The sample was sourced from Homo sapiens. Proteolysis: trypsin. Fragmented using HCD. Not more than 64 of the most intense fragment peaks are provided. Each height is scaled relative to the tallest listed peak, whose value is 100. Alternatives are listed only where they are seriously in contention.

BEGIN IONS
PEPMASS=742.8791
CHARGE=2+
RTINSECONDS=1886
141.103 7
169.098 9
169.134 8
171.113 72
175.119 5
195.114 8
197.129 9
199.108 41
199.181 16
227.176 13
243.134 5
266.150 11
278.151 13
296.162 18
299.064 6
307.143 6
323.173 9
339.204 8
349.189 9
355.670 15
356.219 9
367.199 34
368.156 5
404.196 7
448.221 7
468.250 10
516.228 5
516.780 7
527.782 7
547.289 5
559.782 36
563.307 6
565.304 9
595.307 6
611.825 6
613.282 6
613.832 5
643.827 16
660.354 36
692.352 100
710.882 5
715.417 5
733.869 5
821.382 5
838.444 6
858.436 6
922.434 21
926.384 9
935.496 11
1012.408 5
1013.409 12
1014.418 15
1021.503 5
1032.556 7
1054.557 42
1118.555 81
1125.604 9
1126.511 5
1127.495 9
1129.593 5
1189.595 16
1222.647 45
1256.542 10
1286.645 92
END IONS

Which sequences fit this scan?
- TPPAPVTEEM(+15.99)LQR: 0.99

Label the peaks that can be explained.
141.103 [int PA-CO]; 169.098 [int PA]; 169.134 [int PV-CO]; 171.113 [a2]; 175.119 [y1]; 195.114 [int PP]; 197.129 [int PV]; 199.108 [b2]; 266.150 [int PPA]; 278.151 [b3-H2O]; 296.162 [b3]; 339.204 [a4]; 349.189 [b4-H2O]; 367.199 [b4]; 527.782 [y9-CH4SO 2+]; 559.782 [y9 2+]; 595.307 [y10 2+]; 611.825 [y11-CH4SO 2+]; 643.827 [y11 2+]; 710.882 [p-CH4SO 2+]; 733.869 [p-H2O 2+]; 821.382 [y6]; 858.436 [y7-CH4SO]; 1021.503 [y8]; 1054.557 [y9-CH4SO]; 1118.555 [y9]; 1189.595 [y10]; 1222.647 [y11-CH4SO]; 1286.645 [y11]

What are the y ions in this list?
y1, y6, y8, y9, y10 and y11.

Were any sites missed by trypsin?
It has none.

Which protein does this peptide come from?
Stabilizer of axonemal microtubules 5 (SAXO5, Q8NA69), residues 419 to 431.